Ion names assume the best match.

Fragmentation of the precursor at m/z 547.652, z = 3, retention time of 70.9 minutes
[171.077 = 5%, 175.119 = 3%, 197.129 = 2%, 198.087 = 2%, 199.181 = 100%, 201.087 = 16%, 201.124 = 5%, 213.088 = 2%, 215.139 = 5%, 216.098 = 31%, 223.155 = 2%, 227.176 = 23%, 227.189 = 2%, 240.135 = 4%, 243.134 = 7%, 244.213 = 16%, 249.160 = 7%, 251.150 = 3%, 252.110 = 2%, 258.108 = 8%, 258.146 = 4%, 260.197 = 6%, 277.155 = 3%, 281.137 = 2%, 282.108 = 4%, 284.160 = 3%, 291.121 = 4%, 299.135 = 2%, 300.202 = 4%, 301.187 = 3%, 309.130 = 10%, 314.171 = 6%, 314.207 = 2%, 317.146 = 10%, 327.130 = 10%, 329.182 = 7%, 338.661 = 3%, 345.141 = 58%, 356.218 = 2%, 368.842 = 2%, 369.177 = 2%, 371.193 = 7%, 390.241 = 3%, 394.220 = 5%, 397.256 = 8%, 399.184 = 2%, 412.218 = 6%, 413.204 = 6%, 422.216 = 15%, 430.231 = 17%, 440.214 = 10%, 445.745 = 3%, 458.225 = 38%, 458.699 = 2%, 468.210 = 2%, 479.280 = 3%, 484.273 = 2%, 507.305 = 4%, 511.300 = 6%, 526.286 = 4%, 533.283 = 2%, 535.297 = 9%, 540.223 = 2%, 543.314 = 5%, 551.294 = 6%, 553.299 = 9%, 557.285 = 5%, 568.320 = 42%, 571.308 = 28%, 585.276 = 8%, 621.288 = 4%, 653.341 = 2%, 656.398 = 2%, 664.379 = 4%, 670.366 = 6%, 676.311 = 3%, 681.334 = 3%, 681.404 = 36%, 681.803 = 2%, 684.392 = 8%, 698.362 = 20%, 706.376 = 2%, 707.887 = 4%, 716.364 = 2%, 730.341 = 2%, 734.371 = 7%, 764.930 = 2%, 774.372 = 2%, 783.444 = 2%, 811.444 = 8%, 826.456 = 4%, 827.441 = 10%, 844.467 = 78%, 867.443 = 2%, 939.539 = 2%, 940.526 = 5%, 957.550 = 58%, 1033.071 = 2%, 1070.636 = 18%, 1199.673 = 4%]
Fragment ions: 260.197: y2, 397.256: y3, 511.300: y4, 568.320: y5, 681.404: y6, 844.467: y7, 957.550: y8, 479.280: y8^2, 1070.636: y9, 1199.673: y10, 707.887: y13^2, 227.176: b2, 314.207: b3, 571.308: b6, 684.392: b7, 551.294: y5-NH3, 827.441: y7-NH3, 940.526: y8-NH3, 553.299: b6-H2O, 199.181: a2, 543.314: a6, 656.398: a7, 198.087: internal-SGA-H2O, 201.087: internal-AE, 201.124: internal-IS, 215.139: internal-EI-CO, 216.098: internal-SGA, 223.155: internal-HI-CO, 240.135: internal-ISG-H2O, 243.134: internal-EI, 249.160: internal-IY-CO, 251.150: internal-HI, 252.110: internal-NH, 258.108: internal-GAE, 258.146: internal-ISG, 277.155: internal-IY, 309.130: internal-GNH, 314.171: internal-AEI, 329.182: internal-ISGA, 345.141: internal-SGAE, 356.218: internal-EII, 371.193: internal-GAEI, 390.241: internal-IIY, 422.216: internal-IGNH
Peptide call: IISGAEIIYIGNHIK [very high]
Mods: none
Chemical formula: C76H125N19O21
Theoretical neutral mass: 1639.9297 Da
Matched intensity: 70%
Backbone bonds with an ion: 11 of 14
Protein match: TNase-like domain-containing protein (EHI_005150, C4M0A8)
Species: Entamoeba histolytica
Precursor neutral mass: 1639.934 Da
Order not shown by the fragments: G4-A5, I14-K15

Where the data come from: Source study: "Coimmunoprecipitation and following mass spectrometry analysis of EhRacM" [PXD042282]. Taxon: Entamoeba histolytica HM-1:IMSS. Sample conditions: strain: HM-1:IMSS; material: trophozoites; genotype: HA-EhRacM overexpression; treatment: DSP crosslinking; medium: BIS medium; extract: anti-HA co-immunoprecipitation eluate. Proteins were subjected to digestion with trypsin. Analysis was carried out on Orbitrap Fusion Lumos.